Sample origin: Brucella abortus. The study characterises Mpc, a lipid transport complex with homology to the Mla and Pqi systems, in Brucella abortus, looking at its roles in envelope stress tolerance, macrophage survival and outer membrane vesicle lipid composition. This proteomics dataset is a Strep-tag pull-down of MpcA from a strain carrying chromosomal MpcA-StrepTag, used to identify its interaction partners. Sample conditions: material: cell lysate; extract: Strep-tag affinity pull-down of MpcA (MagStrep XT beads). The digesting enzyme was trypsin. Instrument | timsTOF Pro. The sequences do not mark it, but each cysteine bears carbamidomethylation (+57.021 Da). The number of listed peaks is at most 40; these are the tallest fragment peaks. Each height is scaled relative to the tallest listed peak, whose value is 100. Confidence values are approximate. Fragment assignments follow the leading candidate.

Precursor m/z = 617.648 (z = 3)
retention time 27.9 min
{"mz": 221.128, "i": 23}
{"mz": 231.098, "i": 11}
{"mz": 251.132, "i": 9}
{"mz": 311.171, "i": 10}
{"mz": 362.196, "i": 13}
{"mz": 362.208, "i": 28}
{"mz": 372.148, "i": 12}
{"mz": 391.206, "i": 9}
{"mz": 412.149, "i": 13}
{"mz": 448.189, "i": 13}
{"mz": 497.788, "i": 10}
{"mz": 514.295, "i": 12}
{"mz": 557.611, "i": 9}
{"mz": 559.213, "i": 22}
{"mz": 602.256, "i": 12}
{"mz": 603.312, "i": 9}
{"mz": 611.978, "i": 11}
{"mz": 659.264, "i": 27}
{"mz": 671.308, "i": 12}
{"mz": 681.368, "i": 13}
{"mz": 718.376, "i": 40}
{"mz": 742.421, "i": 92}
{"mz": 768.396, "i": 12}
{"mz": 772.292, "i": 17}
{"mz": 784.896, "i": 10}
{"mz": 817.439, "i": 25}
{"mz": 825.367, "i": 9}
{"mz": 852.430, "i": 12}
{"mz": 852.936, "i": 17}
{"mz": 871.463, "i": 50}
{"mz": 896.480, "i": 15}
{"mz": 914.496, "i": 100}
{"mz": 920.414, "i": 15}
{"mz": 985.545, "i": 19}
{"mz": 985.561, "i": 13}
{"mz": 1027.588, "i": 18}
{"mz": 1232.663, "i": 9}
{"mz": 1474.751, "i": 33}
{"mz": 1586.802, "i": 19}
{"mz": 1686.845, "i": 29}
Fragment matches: 718.376 (y6) | 817.439 (y7) | 914.496 (y8) | 1027.588 (y9) | 514.295 (y9²⁺) | 1474.751 (y13) | 852.430 (y15²⁺) | 896.480 (y8-H2O) | 602.256 (b5-H2O) | 920.414 (b8-NH3) | 1686.845 (b15-H2O) | 221.128 (a2) | 611.978 (p-NH3³⁺) | 311.171 (internal-PVN) | 852.936 (y15²⁺ iso1)
Plausible peptides:
- FTQNEGFLPVNKEEAK (probable)
Modifications: none
Elemental formula: C83H127N21O27
Theoretical neutral mass: 1849.9210 Da
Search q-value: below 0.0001
Species: Brucella abortus
Measured neutral mass: 1849.922 Da